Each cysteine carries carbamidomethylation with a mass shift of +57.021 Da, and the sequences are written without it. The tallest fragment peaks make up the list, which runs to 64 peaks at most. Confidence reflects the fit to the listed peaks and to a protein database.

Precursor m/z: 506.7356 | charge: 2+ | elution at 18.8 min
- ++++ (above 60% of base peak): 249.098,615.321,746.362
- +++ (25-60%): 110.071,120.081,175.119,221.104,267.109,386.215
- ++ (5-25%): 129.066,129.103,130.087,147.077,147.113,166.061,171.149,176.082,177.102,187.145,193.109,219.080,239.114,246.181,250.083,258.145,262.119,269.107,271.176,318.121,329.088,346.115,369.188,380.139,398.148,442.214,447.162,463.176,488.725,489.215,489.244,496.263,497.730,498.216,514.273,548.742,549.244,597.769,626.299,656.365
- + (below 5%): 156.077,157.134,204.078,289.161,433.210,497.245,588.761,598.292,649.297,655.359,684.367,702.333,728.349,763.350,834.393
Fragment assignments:
y(6)	746.36
b(2)-H2O	249.10
y(5)	615.32
b(2)	267.11
y(1)	175.12
Imm-H	110.07
y(3)	386.22
y(3)-NH3	369.19
y(7)++	442.21
b(3)	398.15
y(4)	514.27
b(3)-H2O	380.14
a(2)	239.11
internal HM	269.11
parent-H2O++	497.73
parent-NH3++	498.22
y(4)-H2O	496.26
y(4)-NH3	497.25
y(5)-NH3	598.29
y(6)-H2O	728.35
y(7)-H2O++	433.21
y(2)	289.16
Proposed peptides:
* EHMTQPNR | 99%
Mods: none
Molecular formula: C40H65N15O14S
Mass error: +1.0 ppm
Share of listed intensity explained: 58%
Backbone bonds with an ion: 7 of 7
Taxon: Homo sapiens
Measured neutral mass: 1011.457 Da
Stretches of unproven order: none

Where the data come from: Sample origin: Homo sapiens. The sample: clinical group: histologically normal; time: adult; material: testis; extract: basic reversed-phase peptide fractionation; method: basic reversed-phase fractionation, LTQ Orbitrap Elite; fraction: 22. The technique used to fragment the peptides was HCD.